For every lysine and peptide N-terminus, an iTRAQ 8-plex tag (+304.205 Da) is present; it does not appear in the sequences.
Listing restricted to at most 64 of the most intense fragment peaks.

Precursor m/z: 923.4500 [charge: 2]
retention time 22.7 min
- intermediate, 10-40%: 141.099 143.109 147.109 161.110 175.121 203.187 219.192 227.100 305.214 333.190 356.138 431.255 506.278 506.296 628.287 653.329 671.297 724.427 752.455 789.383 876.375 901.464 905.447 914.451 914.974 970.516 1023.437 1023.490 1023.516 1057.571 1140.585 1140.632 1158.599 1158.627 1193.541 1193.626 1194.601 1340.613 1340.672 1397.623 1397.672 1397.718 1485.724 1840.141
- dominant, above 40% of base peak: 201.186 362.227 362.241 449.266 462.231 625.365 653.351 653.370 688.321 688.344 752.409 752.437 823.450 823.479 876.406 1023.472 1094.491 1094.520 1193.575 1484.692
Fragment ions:
175.121 → y1 +R
333.190 → y3 +AS
462.231 → y4 +E
688.321 → y6 +PE
789.383 → y7 +T
876.406 → y8 +S
1023.472 → y9 +F
1094.520 → y10 +A
1193.575 → y11 +V
1340.672 → y12 +F
1397.672 → y13 +G
1484.692 → y14 +S
362.227 → b1 +G
449.266 → b2 +S
506.296 → b3 +G
653.351 → b4 +F
752.437 → b5 +V
823.450 → b6 +A
970.516 → b7 +F
1057.571 → b8 +S
1158.599 → b9 +T
671.297 → y6-NH3
431.255 → b2-H2O
1140.585 → b9-H2O
625.365 → a4
724.427 → a5
914.451 → precursor-H2O^2
305.214 → intact tag
Top hit: GSGFVAFSTPEEASR
Match confidence: 99%
Modifications: only the fixed ones | Formula: C74[13C]7H124N21[15N]O27 | Calculated monoisotopic mass: 1844.9211 Da | Precursor mass error: -19.3 ppm | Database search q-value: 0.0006 | Residues the ladder does not order: P10-E11, A13-S14

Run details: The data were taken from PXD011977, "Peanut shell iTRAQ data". The sample was obtained from Arachis hypogaea. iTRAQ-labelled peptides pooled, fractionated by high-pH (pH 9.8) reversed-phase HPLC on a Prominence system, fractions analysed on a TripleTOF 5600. Experimental condition: run type: fraction series; material: shell; extract: high-pH reversed-phase peptide fraction; itraq channels: mixed treatment conditions. Proteins were proteolysed with trypsin. Instrument = TripleTOF 5600.